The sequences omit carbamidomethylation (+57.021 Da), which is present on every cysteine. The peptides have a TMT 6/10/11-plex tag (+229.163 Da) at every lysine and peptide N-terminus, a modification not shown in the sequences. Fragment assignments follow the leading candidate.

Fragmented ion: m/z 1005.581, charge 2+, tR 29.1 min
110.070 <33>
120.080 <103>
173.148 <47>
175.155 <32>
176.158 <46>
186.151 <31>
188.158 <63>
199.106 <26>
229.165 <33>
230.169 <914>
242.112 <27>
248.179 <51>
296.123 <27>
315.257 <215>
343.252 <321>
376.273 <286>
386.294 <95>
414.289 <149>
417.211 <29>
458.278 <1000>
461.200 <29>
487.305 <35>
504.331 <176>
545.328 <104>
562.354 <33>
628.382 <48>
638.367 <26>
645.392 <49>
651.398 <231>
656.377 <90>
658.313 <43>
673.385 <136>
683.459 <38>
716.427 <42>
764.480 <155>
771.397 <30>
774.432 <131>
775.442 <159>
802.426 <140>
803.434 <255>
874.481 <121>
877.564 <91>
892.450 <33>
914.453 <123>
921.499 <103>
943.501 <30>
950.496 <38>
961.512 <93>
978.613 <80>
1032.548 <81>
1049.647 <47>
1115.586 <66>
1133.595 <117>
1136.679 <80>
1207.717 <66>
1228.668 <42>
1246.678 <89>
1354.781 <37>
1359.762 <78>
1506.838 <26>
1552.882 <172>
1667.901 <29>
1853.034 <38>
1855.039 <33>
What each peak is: 120.080 [imm(F)], 199.106 [PT internal], 230.169 [cleaved tag], 315.257 [a_1+], 343.252 [b_1+], 376.273 [y_1+], 417.211 [PTFA internal], 458.278 [b_2+], 461.200 [DPTF internal], 487.305 [y_2-NH3+], 504.331 [y_2+], 628.382 [a_4+], 638.367 [b_4-H2O+], 651.398 [y_3+], 656.377 [b_4+], 764.480 [y_4+], 874.481 [b_6+], 877.564 [y_5+], 943.501 [b_7-H2O+], 961.512 [b_7+], 978.613 [y_6+], 1032.548 [b_8+], 1049.647 [y_7+], 1115.586 [b_9-H2O+], 1133.595 [b_9+], 1136.679 [y_8+], 1207.717 [y_9+], 1228.668 [b_10-H2O+], 1246.678 [b_10+], 1354.781 [y_10+], 1359.762 [b_11+], 1506.838 [b_12+], 1552.882 [y_12+], 1667.901 [y_13+]
Likeliest peptide: LDPTFASATLLFQK
Reliability: near certain
Mods: only the fixed ones; Share of listed intensity explained: 70%; Order taken from the database: P3-T4

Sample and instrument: Enzyme used for proteolysis: trypsin. The fragmentation method was HCD.